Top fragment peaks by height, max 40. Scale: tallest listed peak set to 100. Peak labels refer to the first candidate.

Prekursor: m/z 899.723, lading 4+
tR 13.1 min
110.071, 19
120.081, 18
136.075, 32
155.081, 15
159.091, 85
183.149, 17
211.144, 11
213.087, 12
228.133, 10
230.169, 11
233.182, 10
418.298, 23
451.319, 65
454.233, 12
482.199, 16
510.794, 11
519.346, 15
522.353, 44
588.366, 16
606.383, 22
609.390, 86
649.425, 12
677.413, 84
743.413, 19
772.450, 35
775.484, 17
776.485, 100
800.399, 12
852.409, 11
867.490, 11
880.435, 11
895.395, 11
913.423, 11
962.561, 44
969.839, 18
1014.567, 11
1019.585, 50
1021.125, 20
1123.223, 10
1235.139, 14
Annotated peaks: immonium H (110.071), immonium Y (136.075), int(GP) (155.081), immonium W (159.091), int(PL-28) (183.149), int(PL) (211.144), int(LN) (228.133), b1 (418.298), y1 (451.319), b2 (519.346), y2 (522.353), b3-18 (588.366), b3 (606.383), y3 (609.390), a4 (649.425), b4 (677.413), y4 (772.450), b5 (776.485), b6 (962.561), y6 (1014.567), b7 (1019.585), b21^2+ (1235.139)
ID: [TMTpro]-ITSAVWGPLGEC[Carbamidomethyl]IIAGHESGELNQYSAK[TMTpro]
ID confidence: probable
PTMs: a TMTpro tag on the N-terminus, carbamidomethylation on C12 and a TMTpro tag on K28 | Chemical formula: C147[13C]14H253N37[15N]4O49S | Calculated monoisotopic mass: 3594.8638 Da | Bonds covered: 13 of 27 | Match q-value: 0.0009 | Source protein: Eukaryotic translation initiation factor 3 subunit I (EIF3I, Q13347) | Species: Homo sapiens | Order not shown by the fragments: P8-E21, N23-Q24

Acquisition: Sample species: Homo sapiens. Proteins were digested with trypsin. Instrument = Orbitrap Astral; fragmentation = HCD.